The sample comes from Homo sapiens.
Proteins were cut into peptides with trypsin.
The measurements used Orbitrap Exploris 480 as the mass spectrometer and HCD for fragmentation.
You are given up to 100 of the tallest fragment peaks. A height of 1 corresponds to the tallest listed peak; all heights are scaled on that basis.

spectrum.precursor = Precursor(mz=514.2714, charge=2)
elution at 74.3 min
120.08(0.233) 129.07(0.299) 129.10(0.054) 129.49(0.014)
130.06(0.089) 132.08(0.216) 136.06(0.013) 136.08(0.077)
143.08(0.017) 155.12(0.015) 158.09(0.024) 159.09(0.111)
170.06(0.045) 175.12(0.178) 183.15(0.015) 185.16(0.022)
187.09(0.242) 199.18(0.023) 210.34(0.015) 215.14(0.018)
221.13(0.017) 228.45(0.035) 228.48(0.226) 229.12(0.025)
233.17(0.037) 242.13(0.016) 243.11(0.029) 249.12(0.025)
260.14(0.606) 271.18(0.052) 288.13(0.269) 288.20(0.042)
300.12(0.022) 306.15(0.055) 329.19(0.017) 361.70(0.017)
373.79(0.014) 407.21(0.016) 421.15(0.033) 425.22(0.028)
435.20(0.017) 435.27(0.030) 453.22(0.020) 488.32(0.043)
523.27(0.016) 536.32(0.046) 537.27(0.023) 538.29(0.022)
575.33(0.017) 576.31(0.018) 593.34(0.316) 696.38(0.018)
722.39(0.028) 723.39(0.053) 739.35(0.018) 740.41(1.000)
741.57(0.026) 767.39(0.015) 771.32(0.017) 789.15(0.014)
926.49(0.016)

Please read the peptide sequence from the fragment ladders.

The precursor ion (m/z 514.2714, charge 2+) has a neutral mass of 1026.528 Da.

y ladder, read from the C-terminal end, beginning with water plus a proton (19.018):
y1 175.12: +156.10 = R
y2 288.20: +113.08 = L/I
y3 435.27: +147.07 = F
y4 536.32: +101.05 = T
y5 593.34: +57.02 = G
y6 740.41: +147.07 = F
y7 926.49: +186.08 = W
MH+ - last y ion: 101.05 = T

Reading the b ions from the N-terminus, with a proton (1.007) as the start:
b2 288.13: +287.12 = a mass that would fit M + R, or T + W
b3 435.20: +147.07 = F

So the match is TWFGTFIR, and its mass works out to 1026.529 Da. The mass differences alone cannot distinguish L from I.

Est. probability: 99%
Annotated peaks: y1 175.12 | y2 288.20 | y3 435.27 | y4 536.32 | y5 593.34 | y6 740.41 | y7 926.49 | b2 288.13 | b3 435.20 | y1-NH3 158.09 | y2-NH3 271.18 | y5-H2O 575.33 | y5-NH3 576.31 | y6-H2O 722.39 | y6-NH3 723.39 | y6-H2O²⁺ 361.70 | a2 260.14 | a3 407.21 | int TF-CO 221.13 | int TF 249.12 | int FGT 306.15 | immonium F 120.08 | immonium W 159.09